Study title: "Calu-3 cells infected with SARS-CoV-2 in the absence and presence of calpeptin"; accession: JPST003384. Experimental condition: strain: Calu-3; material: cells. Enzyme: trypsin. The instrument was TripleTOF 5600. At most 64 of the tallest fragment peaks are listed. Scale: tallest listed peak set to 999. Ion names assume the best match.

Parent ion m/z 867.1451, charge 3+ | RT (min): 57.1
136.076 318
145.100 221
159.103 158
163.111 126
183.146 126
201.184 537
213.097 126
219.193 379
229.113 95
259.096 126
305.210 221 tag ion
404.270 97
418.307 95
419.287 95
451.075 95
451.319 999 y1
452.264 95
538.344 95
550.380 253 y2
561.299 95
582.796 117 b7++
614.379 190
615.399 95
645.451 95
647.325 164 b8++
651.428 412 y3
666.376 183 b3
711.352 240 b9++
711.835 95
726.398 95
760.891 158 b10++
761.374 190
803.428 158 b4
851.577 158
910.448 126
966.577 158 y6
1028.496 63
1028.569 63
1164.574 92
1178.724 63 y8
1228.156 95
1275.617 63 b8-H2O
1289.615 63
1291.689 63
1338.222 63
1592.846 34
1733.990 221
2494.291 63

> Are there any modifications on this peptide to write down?
Yes. To report: an iTRAQ 8-plex tag on the N-terminus and an iTRAQ 8-plex tag on K17.

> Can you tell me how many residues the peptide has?
17 residues long.

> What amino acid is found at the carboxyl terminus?
The residue is lysine (K).

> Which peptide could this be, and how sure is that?
- (itraq8)-FVDHVFDEQVIDSLTVK(itraq8) - 0.99

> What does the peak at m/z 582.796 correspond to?
m/z 582.796 is due to b7++, that is, the first 7 residues (FVDHVFD), charge 2+.

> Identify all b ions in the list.
b3, b4, b7, b8, b9 and b10.

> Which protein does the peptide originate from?
Dolichyl-diphosphooligosaccharide--protein glycosyltransferase subunit 1 (RPN1, P04843), residues 355 to 371.